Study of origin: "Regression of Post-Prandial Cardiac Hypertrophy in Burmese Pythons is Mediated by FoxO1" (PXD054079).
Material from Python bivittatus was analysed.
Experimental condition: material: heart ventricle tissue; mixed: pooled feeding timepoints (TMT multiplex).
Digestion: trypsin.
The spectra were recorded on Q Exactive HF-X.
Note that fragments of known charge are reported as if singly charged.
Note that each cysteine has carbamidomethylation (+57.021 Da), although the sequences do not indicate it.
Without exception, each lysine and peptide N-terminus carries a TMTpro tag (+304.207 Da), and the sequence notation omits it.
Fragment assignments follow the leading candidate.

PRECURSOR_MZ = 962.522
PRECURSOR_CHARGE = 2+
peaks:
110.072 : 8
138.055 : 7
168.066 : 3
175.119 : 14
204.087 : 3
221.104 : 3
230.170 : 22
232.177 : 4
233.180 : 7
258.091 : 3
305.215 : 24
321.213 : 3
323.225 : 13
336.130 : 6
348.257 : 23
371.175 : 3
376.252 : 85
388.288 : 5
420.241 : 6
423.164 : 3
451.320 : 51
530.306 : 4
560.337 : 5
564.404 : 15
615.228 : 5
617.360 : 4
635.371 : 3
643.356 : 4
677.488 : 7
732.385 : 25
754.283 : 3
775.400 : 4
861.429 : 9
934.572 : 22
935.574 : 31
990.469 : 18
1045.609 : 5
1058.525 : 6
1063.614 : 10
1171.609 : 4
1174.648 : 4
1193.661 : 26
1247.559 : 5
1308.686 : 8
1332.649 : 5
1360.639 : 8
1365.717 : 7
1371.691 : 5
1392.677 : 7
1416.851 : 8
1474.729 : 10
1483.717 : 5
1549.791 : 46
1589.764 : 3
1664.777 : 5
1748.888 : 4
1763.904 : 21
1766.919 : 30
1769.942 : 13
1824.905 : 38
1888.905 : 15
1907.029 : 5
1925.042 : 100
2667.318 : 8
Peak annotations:
305.215 intact tag
348.257 a1
371.175 int(PCL)
376.252 b1
451.320 y1
560.337 b3
564.404 y2
615.228 int(PSGN(deam)EE)
617.360 b4
677.488 y3
732.385 b5
861.429 b6
934.572 y5
990.469 b7
1045.609 y6-H2O
1063.614 y6
1174.648 y7-H2O
1247.559 b9
1332.649 a10
1360.639 b10
Sequences that fit:
* APSGN(deam)EEPCLLK (0.99)
Mods: deamidation on N5 | Molecular formula: C71[13C]14H140N16[15N]4O27S | Calculated mass: 1923.0269 Da | Explained intensity: 38% | Bond coverage: 9 of 11 | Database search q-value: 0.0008 | Species: Python bivittatus | Order not shown by the fragments: P2-S3, P8-C9